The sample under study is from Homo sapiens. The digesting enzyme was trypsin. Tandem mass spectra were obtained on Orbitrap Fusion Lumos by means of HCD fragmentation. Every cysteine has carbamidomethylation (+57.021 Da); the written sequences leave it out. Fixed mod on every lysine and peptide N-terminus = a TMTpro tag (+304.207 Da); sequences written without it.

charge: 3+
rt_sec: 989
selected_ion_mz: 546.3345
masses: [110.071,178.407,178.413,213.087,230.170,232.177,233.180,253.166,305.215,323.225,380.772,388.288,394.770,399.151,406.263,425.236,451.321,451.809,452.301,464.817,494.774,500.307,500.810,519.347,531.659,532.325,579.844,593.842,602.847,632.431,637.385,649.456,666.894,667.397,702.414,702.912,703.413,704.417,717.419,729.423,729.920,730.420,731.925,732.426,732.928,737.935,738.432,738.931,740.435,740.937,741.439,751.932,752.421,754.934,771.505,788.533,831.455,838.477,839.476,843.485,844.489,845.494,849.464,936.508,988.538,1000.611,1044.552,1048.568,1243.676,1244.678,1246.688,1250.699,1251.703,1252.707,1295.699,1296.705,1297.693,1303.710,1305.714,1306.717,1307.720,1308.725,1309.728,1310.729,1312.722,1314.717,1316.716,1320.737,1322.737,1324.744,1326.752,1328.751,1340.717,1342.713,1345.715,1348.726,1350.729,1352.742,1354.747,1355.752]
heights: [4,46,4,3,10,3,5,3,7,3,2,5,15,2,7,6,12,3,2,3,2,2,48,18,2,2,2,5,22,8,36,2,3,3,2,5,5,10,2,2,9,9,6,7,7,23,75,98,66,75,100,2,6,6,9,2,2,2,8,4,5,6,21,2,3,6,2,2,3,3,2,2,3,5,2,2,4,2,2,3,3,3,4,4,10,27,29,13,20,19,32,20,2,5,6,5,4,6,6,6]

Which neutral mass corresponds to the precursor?
First m/z − 1.00728, then × 3: 1635.982 Da.

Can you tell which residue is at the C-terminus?
K = lysine.

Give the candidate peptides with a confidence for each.
1) TLIRPDGEK, near certain

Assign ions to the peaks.
500.810 -> b6(2+), 637.385 -> y3, 849.464 -> y5, 519.347 -> b2, 394.770 -> b4(2+), 451.321 -> y1, 771.505 -> b4-NH3, 632.431 -> b3, 305.215 -> intact tag, 406.263 -> b1, 1000.611 -> b6, 425.236 -> y5(2+), 593.842 -> b8(2+), 988.538 -> y6-NH3, 788.533 -> b4, 494.774 -> y6-NH3(2+), 831.455 -> y5-H2O

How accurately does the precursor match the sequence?
m/z (calc) = 546.3341; error = +0.7 ppm.

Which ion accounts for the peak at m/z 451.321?
The signal at m/z 451.321 corresponds to y1, namely the last residue (K), charge 1+.

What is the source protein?
Large ribosomal subunit protein uL23 (RPL23A, P62750), residues 126 to 134.

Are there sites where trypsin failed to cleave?
No.